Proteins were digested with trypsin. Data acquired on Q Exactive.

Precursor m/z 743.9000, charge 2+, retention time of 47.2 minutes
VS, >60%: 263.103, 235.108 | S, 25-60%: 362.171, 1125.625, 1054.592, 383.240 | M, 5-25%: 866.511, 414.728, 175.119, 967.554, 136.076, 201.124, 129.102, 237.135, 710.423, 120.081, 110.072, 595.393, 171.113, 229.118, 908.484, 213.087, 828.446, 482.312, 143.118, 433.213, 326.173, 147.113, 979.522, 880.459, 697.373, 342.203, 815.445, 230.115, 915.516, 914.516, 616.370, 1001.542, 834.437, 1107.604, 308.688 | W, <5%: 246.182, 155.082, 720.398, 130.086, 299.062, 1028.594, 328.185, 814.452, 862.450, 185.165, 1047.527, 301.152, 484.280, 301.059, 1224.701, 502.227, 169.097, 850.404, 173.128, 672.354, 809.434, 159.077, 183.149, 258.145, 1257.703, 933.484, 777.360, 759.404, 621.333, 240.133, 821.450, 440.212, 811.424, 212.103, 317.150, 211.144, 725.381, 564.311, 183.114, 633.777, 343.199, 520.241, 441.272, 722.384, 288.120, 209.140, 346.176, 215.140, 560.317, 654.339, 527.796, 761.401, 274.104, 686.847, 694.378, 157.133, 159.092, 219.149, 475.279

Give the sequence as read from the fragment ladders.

The precursor sits at m/z 743.9000 with charge 2+, so the neutral mass is 1485.785 Da.

y fragments, read from the C-terminus, starting with one water and one proton (19.018):
y1 147.113: +128.095 = K
y2 246.182: +99.069 = V
y3 383.240: +137.058 = H
y4 482.312: +99.072 = V
y5 595.393: +113.081 = L/I
y6 710.423: +115.030 = D
y? 866.511: +156.088 = perhaps R, or G + V (order unknown)
y? 967.554: +101.043 = T
y? 1054.592: +87.038 = S
y? 1125.625: +71.033 = A
y? 1224.701: +99.076 = V
The whole peptide (MH+) lies 262.09 above the last y ion, matching perhaps D + F, or M + M (order unknown)

In the b series, reading runs from the N-terminus and begins at a proton (1.007):
b2 263.103: +262.096 = perhaps D + F, or M + M (order unknown)
b3 362.171: +99.068 = V
b4 433.213: +71.042 = A
b5 520.241: +87.028 = S

Result: [gap 262.096]VAST[gap 156.088]DLVHVK, incomplete where a mass is shown. Mass does not tell L from I, so L stands for either.

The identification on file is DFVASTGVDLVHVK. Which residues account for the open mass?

262.096 = DF (calculated 262.095)
156.088 = GV (calculated 156.090)
The whole peptide comes to 1485.783 Da, against 1485.785 measured.

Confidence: near certain
Matched peaks: 263.103 -> b(2), 235.108 -> a(2), 362.171 -> b(3), 1125.625 -> y(11), 1054.592 -> y(10), 383.240 -> y(3), 866.511 -> y(8), 967.554 -> y(9), 201.124 -> int DL-CO, 129.102 -> y(1)-H2O, 237.135 -> int VH, 710.423 -> y(6), 120.081 -> F immonium, 110.072 -> H immonium, 595.393 -> y(5), 171.113 -> int VA, 229.118 -> int DL, 482.312 -> y(4), 143.118 -> int VA-CO, 433.213 -> b(4), 147.113 -> y(1), 1107.604 -> y(11)-H2O, 246.182 -> y(2), 130.086 -> y(1)-NH3, 328.185 -> int VDL, 484.280 -> y(9) 2+, 1224.701 -> y(12), 502.227 -> b(5)-H2O, 159.077 -> int AS, 258.145 -> int VAS, 240.133 -> int VAS-H2O, 520.241 -> b(5), 209.140 -> int VH-CO, 527.796 -> y(10) 2+, 475.279 -> y(9)-H2O 2+
Probable co-eluting peptide: LPDLNATTIEAAEK (2+), giving 211.144 -> b(2), 326.173 -> b(3), 725.381 -> b(7), 761.401 -> y(7), 862.450 -> y(8), 933.484 -> y(9), 1047.527 -> y(10)